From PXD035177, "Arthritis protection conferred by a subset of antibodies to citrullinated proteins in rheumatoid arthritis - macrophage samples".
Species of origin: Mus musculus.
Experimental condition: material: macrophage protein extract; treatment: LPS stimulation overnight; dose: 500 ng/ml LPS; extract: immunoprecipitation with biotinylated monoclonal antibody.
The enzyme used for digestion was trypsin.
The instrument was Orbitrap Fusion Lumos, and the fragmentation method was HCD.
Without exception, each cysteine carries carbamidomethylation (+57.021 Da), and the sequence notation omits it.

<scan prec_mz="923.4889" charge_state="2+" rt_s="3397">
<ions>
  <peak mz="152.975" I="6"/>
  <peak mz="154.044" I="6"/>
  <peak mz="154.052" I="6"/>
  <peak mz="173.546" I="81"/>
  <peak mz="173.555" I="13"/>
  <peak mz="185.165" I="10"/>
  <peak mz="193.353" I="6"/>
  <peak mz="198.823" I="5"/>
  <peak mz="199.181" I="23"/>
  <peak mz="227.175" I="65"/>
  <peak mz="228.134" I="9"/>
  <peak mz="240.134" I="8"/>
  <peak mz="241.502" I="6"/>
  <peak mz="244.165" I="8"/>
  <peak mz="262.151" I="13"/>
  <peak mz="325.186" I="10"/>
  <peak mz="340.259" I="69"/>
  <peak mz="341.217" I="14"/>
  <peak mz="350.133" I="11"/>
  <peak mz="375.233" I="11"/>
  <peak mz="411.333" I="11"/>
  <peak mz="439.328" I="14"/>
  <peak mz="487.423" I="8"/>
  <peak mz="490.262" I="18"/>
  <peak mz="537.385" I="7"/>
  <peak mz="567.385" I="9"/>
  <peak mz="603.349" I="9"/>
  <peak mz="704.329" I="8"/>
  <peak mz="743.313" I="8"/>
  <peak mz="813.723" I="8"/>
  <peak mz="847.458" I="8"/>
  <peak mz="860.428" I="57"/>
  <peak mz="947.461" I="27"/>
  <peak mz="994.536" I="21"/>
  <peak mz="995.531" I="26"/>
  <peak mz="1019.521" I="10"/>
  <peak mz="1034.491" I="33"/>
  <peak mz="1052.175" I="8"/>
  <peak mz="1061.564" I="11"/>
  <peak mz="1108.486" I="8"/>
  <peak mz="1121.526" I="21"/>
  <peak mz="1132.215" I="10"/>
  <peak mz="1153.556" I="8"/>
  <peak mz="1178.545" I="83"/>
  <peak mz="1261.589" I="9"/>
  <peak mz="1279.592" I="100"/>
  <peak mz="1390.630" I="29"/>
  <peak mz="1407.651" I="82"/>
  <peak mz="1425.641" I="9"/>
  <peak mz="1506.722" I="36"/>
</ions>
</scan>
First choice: LLLVQTGSSSPCLDLSR [0.99]
PTMs: only the fixed ones
Backbone bonds with an ion: 13 of 16
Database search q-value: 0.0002
Protein: Isoform 2 of 4'-phosphopantetheine phosphatase (Pank4, Q80YV4-2)
Position in protein: 688-704
Species: Mus musculus
Measured neutral mass: 1844.963 Da
Residues whose order the peaks leave open: P11-C12, S16-R17
Fragment annotation: 262.151 y2, 375.233 y3, 490.262 y4, 603.349 y5, 860.428 y7, 947.461 y8, 1034.491 y9, 1121.526 y10, 1178.545 y11, 1279.592 y12, 1407.651 y13, 704.329 y13^2, 1506.722 y14, 227.175 b2, 340.259 b3, 439.328 b4, 567.385 b5, 1261.589 y12-H2O, 1390.630 y13-NH3, 199.181 a2, 411.333 a4, 228.134 VQ internal, 341.217 LVQ internal